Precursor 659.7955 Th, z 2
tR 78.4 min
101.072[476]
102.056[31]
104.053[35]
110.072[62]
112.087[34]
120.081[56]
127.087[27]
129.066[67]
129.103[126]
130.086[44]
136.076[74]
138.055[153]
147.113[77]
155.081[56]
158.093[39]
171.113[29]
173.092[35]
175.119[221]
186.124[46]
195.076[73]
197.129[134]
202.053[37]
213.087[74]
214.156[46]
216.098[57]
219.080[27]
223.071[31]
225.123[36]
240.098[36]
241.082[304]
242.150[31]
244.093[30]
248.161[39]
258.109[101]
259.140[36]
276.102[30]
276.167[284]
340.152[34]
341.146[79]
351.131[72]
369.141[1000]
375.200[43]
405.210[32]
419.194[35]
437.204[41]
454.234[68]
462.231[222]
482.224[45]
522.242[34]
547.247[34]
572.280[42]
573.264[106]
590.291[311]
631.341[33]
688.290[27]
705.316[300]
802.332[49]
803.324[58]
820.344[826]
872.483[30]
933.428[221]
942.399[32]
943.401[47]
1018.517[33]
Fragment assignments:
175.119	y1
276.167	y2
405.210	y3
462.231	y4
590.291	y5
705.316	y6
820.344	y7
933.428	y8
258.109	b2
158.093	y1-17
259.140	y2-17
572.280	y5-18
573.264	y5-17
688.290	y6-17
802.332	y7-18
803.324	y7-17
522.242	y9-18^2+
240.098	b2-18
241.082	b2-17
369.141	b3-17
482.224	b4-17
101.072	a1
214.156	internal QI-28
216.098	internal DQ-28
242.150	internal QI
244.093	internal DQ
102.056	immonium E
112.087	immonium R-17
Top hit: QEQIDDQGETR
Posterior probability: 99%
Alternatives: none close
Theoretical neutral mass: 1317.5797 Da
Precursor error: -2.5 ppm
Share of listed intensity explained: 72%
Bonds covered: 9 of 10
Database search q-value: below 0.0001
Protein: Anthranilate synthase component 1 (trpE, A0ABR4RLE2)
Location: 299-309
Observed mass: 1317.576 Da

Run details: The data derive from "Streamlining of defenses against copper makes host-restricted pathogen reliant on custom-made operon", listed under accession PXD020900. Sample: Bordetella bronchiseptica. Recorded for this sample: material: cells; medium: Stainer-Scholte medium. The peptides come from proteins digested with trypsin. Instrument: Q Exactive.